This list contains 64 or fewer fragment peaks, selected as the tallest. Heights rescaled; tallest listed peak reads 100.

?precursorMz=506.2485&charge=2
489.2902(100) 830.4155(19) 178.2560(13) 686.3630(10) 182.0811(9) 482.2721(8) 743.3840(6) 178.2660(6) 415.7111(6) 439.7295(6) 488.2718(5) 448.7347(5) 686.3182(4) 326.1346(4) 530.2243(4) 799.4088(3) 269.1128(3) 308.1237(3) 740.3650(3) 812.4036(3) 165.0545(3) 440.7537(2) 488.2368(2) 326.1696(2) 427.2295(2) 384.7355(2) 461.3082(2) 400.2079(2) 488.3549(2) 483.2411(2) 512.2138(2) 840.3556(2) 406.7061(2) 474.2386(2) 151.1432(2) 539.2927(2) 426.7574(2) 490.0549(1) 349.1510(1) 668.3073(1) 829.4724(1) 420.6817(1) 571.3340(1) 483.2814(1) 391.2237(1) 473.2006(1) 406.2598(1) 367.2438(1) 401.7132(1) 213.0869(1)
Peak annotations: 182.0811 -> y1 +Y, 269.1128 -> y2 +S, 326.1346 -> y3 +G, 473.2006 -> y4 +F, 530.2243 -> y5 +G, 799.4088 -> y7 +IR, 400.2079 -> y7^2+, 448.7347 -> y8^2+ +P, 213.0869 -> b2 +DP, 326.1696 -> b3 +I, 482.2721 -> b4 +R, 539.2927 -> b5 +G, 686.3630 -> b6 +F, 743.3840 -> b7 +G, 830.4155 -> b8 +S, 415.7111 -> b8^2+, 308.1237 -> y3-H2O, 512.2138 -> y5-H2O, 439.7295 -> y8-H2O^2+, 812.4036 -> b8-H2O, 406.7061 -> b8-H2O^2+, 349.1510 -> internal GFGS, 367.2438 -> internal PIR, 571.3340 -> internal PIRGF
Assignment: DPIRGFGSY 99%
Mods: none | Formula: C46H66N12O14 | Calculated mass: 1010.4821 Da | Precursor error: +0.3 ppm | Explained intensity: 39% | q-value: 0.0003 | From protein: Protein mono-ADP-ribosyltransferase PARP4 (PARP4, Q9UKK3) | Neutral mass: 1010.482 Da | Order not fixed by the main ion series: none

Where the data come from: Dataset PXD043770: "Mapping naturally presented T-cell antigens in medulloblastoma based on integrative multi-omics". Derived from Homo sapiens. Conditions of this sample: material: brain tumor tissue; clinical group: medulloblastoma; extract: HLA class I immunoprecipitation (W6/32). Proteolytic digestion was not part of the sample preparation. Fragmentation by CID; spectra measured on Orbitrap Fusion Lumos.